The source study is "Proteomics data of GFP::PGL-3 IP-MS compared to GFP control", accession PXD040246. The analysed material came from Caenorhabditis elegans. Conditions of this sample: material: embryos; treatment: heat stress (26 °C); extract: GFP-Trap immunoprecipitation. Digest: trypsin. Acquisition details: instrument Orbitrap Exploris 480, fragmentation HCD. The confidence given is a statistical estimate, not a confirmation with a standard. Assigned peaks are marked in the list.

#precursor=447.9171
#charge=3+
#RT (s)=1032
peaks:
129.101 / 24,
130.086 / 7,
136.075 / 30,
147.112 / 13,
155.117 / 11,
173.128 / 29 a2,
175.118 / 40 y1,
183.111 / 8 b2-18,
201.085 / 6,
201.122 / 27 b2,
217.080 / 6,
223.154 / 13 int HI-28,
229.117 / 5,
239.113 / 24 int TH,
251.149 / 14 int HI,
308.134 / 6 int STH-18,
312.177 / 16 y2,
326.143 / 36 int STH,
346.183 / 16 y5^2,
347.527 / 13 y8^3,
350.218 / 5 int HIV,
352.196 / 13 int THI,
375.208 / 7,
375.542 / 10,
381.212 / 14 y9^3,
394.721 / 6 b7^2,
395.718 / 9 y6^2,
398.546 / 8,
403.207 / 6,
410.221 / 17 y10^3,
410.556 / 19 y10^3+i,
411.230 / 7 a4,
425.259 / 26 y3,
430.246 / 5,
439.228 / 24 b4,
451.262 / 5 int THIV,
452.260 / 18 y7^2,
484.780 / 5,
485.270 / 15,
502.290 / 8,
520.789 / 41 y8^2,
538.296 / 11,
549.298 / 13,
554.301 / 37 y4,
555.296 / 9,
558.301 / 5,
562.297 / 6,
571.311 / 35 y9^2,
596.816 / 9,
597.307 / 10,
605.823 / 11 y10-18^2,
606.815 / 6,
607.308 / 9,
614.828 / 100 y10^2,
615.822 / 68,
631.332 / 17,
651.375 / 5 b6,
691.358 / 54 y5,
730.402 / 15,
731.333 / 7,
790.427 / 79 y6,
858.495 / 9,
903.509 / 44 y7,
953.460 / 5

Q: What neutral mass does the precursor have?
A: The value is 1340.729 Da, the product of (m/z − 1.00728) and 3.

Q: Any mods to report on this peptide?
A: No.

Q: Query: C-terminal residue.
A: Arginine (R).

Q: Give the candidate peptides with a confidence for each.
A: ISTHIVHELHR
Probability: 99%